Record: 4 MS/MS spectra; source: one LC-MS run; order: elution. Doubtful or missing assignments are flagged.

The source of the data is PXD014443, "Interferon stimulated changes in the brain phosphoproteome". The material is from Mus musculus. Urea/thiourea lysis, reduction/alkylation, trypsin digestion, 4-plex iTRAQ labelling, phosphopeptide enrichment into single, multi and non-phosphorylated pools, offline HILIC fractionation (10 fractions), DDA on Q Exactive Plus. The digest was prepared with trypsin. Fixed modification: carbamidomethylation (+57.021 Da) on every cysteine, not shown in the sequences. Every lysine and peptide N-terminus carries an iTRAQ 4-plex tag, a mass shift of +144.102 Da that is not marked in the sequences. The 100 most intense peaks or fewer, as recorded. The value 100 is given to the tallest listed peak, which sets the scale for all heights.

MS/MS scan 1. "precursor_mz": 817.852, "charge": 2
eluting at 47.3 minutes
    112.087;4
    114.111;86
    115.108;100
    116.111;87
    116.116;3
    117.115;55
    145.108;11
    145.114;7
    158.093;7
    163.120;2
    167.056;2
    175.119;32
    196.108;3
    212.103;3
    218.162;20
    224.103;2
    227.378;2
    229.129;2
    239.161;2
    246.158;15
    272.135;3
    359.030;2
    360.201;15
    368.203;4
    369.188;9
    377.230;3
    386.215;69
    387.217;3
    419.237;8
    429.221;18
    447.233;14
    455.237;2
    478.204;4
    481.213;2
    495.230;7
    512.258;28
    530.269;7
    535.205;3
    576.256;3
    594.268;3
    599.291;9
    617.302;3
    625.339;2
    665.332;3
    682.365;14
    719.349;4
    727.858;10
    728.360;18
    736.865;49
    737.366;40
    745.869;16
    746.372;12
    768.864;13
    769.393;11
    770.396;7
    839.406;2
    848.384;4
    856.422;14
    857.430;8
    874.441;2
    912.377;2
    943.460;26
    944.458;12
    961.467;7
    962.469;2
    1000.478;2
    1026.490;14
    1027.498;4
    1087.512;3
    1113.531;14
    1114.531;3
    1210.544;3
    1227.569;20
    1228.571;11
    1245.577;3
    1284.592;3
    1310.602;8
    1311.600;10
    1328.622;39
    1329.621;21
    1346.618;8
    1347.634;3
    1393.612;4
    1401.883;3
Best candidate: TNSM[Oxidation]SSSGLGS[Phospho]PNR
Chance of being right: 99%
Peak labels:
112.09 immonium R-NH3
114.11 reporter
115.11 reporter
116.11 reporter
116.12 reporter
117.12 reporter
145.11 cleaved tag
158.09 y1-NH3
175.12 y1
212.10 int PN
218.16 a1
246.16 b1
272.14 y2-NH3
360.20 b2
368.20 y3-H2O
369.19 y3-NH3
386.22 y3
387.22 y3 isotope
419.24 a3
429.22 b3-H2O
447.23 b3
455.24 y4-H3PO4
512.26 y5-H3PO4
530.27 b4-CH4SO
535.21 y4-H2O
576.26 b4-H2O
594.27 b4
617.30 b5-CH4SO
625.34 y6-H3PO4
682.37 y7-H3PO4
768.86 precursor-H3PO4^2
769.39 y8-H3PO4
770.40 y8-H3PO4 isotope
848.38 b8-CH4SO
856.42 y9-H3PO4
857.43 y9-H3PO4 isotope
912.38 b8
943.46 y10-H3PO4
944.46 y10-H3PO4 isotope
961.47 b9-CH4SO
962.47 b9-CH4SO isotope

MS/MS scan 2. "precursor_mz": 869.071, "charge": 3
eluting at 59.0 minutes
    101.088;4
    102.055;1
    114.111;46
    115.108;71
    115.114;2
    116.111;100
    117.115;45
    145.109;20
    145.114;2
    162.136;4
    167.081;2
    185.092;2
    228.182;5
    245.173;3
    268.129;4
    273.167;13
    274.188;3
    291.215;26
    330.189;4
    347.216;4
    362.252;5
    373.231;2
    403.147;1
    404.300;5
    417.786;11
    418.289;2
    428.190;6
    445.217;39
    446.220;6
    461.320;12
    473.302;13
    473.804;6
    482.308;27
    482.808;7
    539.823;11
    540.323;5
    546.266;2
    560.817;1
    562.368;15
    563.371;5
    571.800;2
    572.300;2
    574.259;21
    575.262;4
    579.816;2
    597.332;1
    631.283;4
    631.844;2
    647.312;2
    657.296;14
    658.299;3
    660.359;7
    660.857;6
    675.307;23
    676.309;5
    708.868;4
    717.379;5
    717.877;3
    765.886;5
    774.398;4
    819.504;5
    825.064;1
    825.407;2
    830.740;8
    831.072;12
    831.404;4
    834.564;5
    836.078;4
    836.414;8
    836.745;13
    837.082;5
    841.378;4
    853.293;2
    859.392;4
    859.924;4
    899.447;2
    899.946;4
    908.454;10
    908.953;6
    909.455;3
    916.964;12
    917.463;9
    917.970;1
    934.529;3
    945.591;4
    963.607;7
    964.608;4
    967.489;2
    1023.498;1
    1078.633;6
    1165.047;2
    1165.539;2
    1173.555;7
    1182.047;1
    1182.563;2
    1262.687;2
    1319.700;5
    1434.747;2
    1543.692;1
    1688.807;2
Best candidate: QGDETPSTNNGS[Phospho]DDEKTGLK
Chance of being right: 99%
Peak labels:
102.06 immonium E
114.11 reporter
115.11 reporter
115.11 reporter
116.11 reporter
117.12 reporter
145.11 cleaved tag
167.08 int PS-H2O
185.09 int PS
245.17 a1
273.17 b1
274.19 y1-NH3
291.22 y1
330.19 b2
403.15 int GDET
404.30 y2
417.79 y5^2
418.29 y5^2 isotope
428.19 b3-NH3
445.22 b3
446.22 b3 isotope
461.32 y3
473.30 y6-H2O^2
473.80 y6-H2O^2 isotope
482.31 y6^2
482.81 y6^2 isotope
539.82 y7^2
540.32 y7^2 isotope
546.27 a4
562.37 y4
563.37 y4 isotope
574.26 b4
575.26 b4 isotope
597.33 y8^2
631.84 y9-H3PO4^2
647.31 a5
657.30 b5-H2O
658.30 b5-H2O isotope
660.36 y10-H3PO4^2
660.86 y10-H3PO4^2 isotope
675.31 b5
676.31 b5 isotope
717.38 y11-H3PO4^2
717.88 y11-H3PO4^2 isotope
774.40 y12-H3PO4^2
834.56 y5
836.41 precursor-H3PO4^3
836.75 precursor-H3PO4^3 isotope
837.08 precursor-H3PO4^3 2nd isotope
841.38 b7-H2O
859.39 b7
916.96 y15-H3PO4^2
917.46 y15-H3PO4^2 isotope
917.97 y15-H3PO4^2 2nd isotope
945.59 y6-H2O
963.61 y6
964.61 y6 isotope
967.49 y16-H3PO4^2
1078.63 y7
1262.69 y9-H3PO4
1319.70 y10-H3PO4

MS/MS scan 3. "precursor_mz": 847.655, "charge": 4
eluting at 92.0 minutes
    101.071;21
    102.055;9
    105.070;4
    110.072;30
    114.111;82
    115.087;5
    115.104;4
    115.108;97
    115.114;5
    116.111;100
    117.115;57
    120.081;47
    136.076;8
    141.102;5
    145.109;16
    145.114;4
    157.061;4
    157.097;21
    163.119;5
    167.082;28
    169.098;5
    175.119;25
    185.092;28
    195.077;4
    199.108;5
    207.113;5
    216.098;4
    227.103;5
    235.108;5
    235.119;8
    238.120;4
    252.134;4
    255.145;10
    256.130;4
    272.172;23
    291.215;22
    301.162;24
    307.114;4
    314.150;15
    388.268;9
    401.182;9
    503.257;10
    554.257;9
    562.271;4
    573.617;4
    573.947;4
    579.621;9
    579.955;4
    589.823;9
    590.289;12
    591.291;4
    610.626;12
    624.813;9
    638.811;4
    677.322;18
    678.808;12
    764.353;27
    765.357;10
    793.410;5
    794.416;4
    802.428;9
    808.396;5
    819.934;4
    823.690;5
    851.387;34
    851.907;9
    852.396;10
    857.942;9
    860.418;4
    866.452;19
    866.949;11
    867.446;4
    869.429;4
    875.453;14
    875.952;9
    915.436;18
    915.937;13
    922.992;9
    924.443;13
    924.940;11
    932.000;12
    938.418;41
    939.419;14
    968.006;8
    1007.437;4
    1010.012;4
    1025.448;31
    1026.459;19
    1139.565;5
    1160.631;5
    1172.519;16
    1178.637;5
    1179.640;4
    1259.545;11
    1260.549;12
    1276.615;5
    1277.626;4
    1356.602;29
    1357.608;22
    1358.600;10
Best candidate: SS[Phospho]PKEELHPTASSQLAPSFSSSSSSSSGPR
Chance of being right: 70%
Not ruled out: S[Phospho]SPKEELHPTASSQLAPSFSSSSSSSSGPR (confidence 25%)
Peak labels for the leading candidate:
101.07 immonium Q
102.06 immonium E
110.07 immonium H
114.11 reporter
115.10 reporter
115.11 reporter
115.11 reporter
116.11 reporter
117.12 reporter
120.08 immonium F
141.10 int AP-CO
145.11 cleaved tag
157.10 int PS-CO
167.08 int PS-H2O
169.10 int AP
175.12 y1
185.09 int PS
199.11 int PT
207.11 int SF-CO
216.10 int SQ
235.11 int SF
235.12 int HP
238.12 int APS-H2O
252.13 y5^2
255.15 y2-NH3
256.13 int APS
272.17 y2
301.16 b2-H3PO4
503.26 y5
589.82 b8-H3PO4^2
590.29 y6
591.29 y6 isotope
638.81 b8^2
677.32 y7
678.81 y14^2
764.35 y8
765.36 y8 isotope
851.39 y9
851.91 b13-NH3^2
852.40 y9 isotope
860.42 b13^2
875.45 b14-H3PO4^2
875.95 b14-H3PO4^2 isotope
915.44 b14-H2O^2
915.94 b14-H2O^2 isotope
924.44 b14^2
924.94 b14^2 isotope
932.00 b15-H3PO4^2
938.42 y10
939.42 y10 isotope
1007.44 y11-H2O
1025.45 y11
1026.46 y11 isotope
1139.57 b7
1172.52 y12
1178.64 b8-H3PO4
1179.64 b8-H3PO4 isotope
1259.55 y13
1260.55 y13 isotope
1276.62 b8
1277.63 b8 isotope
1356.60 y14
1357.61 y14 isotope
1358.60 y14 2nd isotope

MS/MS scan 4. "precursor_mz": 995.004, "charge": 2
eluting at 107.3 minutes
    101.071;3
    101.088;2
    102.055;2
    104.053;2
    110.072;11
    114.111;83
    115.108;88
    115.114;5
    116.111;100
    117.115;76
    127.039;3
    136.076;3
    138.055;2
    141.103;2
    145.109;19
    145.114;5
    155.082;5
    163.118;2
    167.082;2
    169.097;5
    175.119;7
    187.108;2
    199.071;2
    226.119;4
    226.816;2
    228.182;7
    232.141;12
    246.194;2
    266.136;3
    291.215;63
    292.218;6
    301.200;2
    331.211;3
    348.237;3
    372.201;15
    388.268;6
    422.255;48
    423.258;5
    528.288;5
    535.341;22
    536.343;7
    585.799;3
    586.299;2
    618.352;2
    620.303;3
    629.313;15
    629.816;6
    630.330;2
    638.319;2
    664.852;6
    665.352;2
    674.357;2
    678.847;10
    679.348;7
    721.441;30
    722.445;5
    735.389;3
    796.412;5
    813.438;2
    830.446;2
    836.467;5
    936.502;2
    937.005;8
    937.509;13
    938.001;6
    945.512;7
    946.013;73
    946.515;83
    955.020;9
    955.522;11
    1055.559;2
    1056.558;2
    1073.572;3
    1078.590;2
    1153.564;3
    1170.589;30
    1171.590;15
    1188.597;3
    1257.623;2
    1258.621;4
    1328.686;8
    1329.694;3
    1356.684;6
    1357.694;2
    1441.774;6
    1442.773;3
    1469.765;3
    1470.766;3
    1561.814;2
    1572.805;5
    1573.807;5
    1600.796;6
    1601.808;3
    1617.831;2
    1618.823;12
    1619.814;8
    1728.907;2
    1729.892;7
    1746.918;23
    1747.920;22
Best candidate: SVS[Phospho]QERLEDSVLMK
Chance of being right: 99%
Peak labels:
101.07 immonium Q
102.06 immonium E
104.05 immonium M
114.11 reporter
115.11 reporter
115.11 reporter
116.11 reporter
117.12 reporter
145.11 cleaved tag
169.10 int SV-H2O
187.11 int SV
232.14 b1
291.22 y1
292.22 y1 isotope
331.21 b2
422.26 y2
423.26 y2 isotope
528.29 b4-H3PO4
535.34 y3
536.34 y3 isotope
585.80 b9-H3PO4^2
586.30 b9-H3PO4^2 isotope
629.31 b10-H3PO4^2
629.82 b10-H3PO4^2 isotope
678.85 b11-H3PO4^2
679.35 b11-H3PO4^2 isotope
721.44 y5
722.45 y5 isotope
735.39 b12-H3PO4^2
813.44 b6-H3PO4
830.45 y13-H3PO4^2
836.47 y6
946.01 precursor-H3PO4^2
946.52 precursor-H3PO4^2 isotope
1055.56 b8-H3PO4
1056.56 b8-H3PO4 isotope
1078.59 y8
1170.59 b9-H3PO4
1171.59 b9-H3PO4 isotope
1257.62 b10-H3PO4
1356.68 b11-H3PO4
1357.69 b11-H3PO4 isotope
1469.77 b12-H3PO4
1470.77 b12-H3PO4 isotope